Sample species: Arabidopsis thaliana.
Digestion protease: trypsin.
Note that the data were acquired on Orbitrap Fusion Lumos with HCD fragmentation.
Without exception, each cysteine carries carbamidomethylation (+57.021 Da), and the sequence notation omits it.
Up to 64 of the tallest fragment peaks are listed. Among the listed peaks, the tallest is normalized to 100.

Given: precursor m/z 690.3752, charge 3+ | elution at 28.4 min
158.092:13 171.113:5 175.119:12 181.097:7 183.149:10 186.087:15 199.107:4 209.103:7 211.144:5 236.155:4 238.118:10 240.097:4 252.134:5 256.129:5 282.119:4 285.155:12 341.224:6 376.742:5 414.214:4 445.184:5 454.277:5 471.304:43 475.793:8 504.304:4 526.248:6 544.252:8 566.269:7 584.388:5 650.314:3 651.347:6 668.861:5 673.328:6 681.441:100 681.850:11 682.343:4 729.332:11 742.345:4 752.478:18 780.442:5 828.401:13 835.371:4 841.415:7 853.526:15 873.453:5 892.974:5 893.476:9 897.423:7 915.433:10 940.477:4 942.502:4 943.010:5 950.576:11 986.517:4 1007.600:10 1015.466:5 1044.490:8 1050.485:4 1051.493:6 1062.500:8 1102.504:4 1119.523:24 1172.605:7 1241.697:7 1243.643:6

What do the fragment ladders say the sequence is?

The precursor appears at m/z 690.3752 with charge 3+; its neutral mass is 2068.104 Da.

For the y series, read from the C-terminus and start from water plus a proton (19.018):
y1 175.119: +156.101 = R
y? 471.304: +296.185 = unidentified residues
y? 584.388: +113.084 = L/I
y? 681.441: +97.053 = P
y? 752.478: +71.037 = A
y? 853.526: +101.048 = T
y? 950.576: +97.050 = P
y? 1007.600: +57.024 = G
y? 1241.697: +234.097 = maybe A + Y, or F + S, or H + P; order not shown
Step from the final y ion to the whole peptide (MH+): 827.41 = unidentified residues

Series: b; read from: N-terminus; start: a proton (1.007):
b2 186.087: +185.080 = maybe A + N, or G + Q; order not shown
b3 285.155: +99.068 = V
b? 566.269: +281.114 = unidentified residues
b? 729.332: +163.063 = Y
b? 828.401: +99.069 = V
b? 915.433: +87.032 = S
b? 1062.500: +147.067 = F
b? 1119.523: +57.023 = G

Result: <gap 185.080>V<gap 281.114>YVSFGPTAPL<gap 296.185>R, incomplete where a mass is shown. L is written for L/I.

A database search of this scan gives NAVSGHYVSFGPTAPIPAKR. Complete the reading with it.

185.080 Da is NA, whose residues add up to 185.080.
281.114 Da is SGH, whose residues add up to 281.112.
296.185 Da is PAK, whose residues add up to 296.185.
Its calculated mass is 2068.085 Da, and the precursor gives 2068.104.

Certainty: 90%
Fragment assignments:
y1: 175.119
y4: 471.304
y4^2+: 236.155
y5: 584.388
y6: 681.441
y6^2+: 341.224
y7: 752.478
y7^2+: 376.742
y8: 853.526
y9: 950.576
y9^2+: 475.793
y10: 1007.600
y10^2+: 504.304
y12: 1241.697
y17^2+: 892.974
y18^2+: 942.502
b2: 186.087
b3: 285.155
b6: 566.269
b7: 729.332
b8: 828.401
b9: 915.433
b10: 1062.500
b11: 1119.523
y4-17: 454.277
b9-18: 897.423
b10-18: 1044.490
b11-17: 1102.504
b13-18^2+: 650.314
a2: 158.092
internal-AV: 171.113
internal-PT-18: 181.097
internal-PI-28: 183.149
internal-PT: 199.107
internal-PI: 211.144
internal-GPT-18: 238.118
internal-GPT: 256.129
internal-SGH: 282.119
internal-SGHY: 445.184
y17^2+ isotope: 893.476
y18^2+ isotope: 943.010